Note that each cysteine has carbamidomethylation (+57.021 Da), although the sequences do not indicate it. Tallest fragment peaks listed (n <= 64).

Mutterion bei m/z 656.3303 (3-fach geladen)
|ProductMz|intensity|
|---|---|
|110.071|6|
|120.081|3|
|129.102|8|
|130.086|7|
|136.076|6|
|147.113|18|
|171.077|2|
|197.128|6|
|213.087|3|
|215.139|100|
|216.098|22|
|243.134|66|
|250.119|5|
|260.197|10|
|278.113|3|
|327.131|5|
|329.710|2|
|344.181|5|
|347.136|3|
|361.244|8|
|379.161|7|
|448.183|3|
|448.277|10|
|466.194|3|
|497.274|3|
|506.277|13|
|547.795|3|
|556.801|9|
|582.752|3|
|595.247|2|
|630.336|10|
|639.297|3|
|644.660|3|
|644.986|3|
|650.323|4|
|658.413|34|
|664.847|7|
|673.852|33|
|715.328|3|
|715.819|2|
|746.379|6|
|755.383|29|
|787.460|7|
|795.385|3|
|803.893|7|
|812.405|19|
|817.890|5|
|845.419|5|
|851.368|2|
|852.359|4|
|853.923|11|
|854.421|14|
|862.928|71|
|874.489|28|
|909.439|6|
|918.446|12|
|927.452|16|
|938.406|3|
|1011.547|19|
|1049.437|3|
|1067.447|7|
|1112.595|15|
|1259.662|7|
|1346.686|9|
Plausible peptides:
1. LETNYSFTHSEPLSTIK (confidence 0.99)
Molecular formula: C88H135N21O30
Error: +0.4 ppm
Ions assigned:
  147.113 y1
  260.197 y2
  361.244 y3
  448.277 y4
  658.413 y6
  329.710 y6^2
  787.460 y7
  874.489 y8
  1011.547 y9
  506.277 y9^2
  1112.595 y10
  556.801 y10^2
  1259.662 y11
  630.336 y11^2
  1346.686 y12
  673.852 y12^2
  755.383 y13^2
  812.405 y14^2
  862.928 y15^2
  927.452 y16^2
  243.134 b2
  344.181 b3
  129.102 y1-H2O
  130.086 y1-NH3
  497.274 y9-H2O^2
  547.795 y10-H2O^2
  664.847 y12-H2O^2
  746.379 y13-H2O^2
  803.893 y14-NH3^2
  853.923 y15-H2O^2
  854.421 y15-NH3^2
  918.446 y16-H2O^2
  215.139 a2
  650.323 precursor-H2O^3
  216.098 internal-TN
  250.119 internal-NY-CO
  278.113 internal-NY
  379.161 internal-TNY
  466.194 internal-TNYS
  110.071 H immonium
  120.081 F immonium
  136.076 Y immonium

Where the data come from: Experimental condition: run type: standard. Peptide fragmentation: HCD. Source: synthetic peptides.